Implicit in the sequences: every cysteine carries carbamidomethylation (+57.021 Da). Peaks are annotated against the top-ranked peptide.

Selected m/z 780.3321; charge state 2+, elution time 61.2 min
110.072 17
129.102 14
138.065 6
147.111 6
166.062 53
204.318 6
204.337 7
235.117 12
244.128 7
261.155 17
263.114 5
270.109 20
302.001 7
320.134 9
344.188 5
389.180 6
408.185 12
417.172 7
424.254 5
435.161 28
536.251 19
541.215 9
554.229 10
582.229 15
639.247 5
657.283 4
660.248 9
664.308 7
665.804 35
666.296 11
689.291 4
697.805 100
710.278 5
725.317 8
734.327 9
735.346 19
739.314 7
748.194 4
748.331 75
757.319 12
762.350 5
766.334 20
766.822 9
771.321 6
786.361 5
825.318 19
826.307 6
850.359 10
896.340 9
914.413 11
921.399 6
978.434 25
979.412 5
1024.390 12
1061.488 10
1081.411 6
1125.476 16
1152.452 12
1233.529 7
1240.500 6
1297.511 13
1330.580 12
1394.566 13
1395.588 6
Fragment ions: 110.072 (imm. H) | 129.102 (y1-18) | 138.065 (a1) | 147.111 (y1) | 166.062 (b1) | 235.117 (a2) | 244.128 (y2-17) | 261.155 (y2) | 263.114 (b2) | 270.109 (internal PGD) | 320.134 (b3) | 408.185 (y3) | 417.172 (y8-17^2) | 435.161 (b4) | 536.251 (y5) | 541.215 (b11^2) | 582.229 (b5) | 639.247 (b6) | 664.308 (y6) | 665.804 (y14-64^2) | 689.291 (y14-17^2) | 697.805 (y14^2) | 710.278 (b7) | 735.346 (y7) | 748.331 (prec-64^2) | 771.321 (prec-18^2) | 825.318 (b8) | 850.359 (y8) | 896.340 (b9) | 921.399 (y9) | 978.434 (y10) | 1152.452 (b12)
Possible identities:
1. [+27.9949]-HPGDFGADAQGAM[+15.9949]NK 85%
Modifications: formylation on the N-terminus and oxidation on M13; Molecular formula: C64H94N20O24S; Bond coverage: 14 of 14; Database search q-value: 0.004; Source protein: Myoglobin (MB, P02144); Position in protein: 120-134; Protein's organism: Homo sapiens; Neutral mass: 1558.650 Da

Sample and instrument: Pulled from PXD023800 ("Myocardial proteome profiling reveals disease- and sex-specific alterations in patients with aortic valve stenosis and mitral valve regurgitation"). Source organism: Homo sapiens. The sample: run type: pooled QC; method: Q Exactive HF-X, label-free data-dependent acquisition, unfractionated. The protease used was trypsin. Fragmentation used: HCD.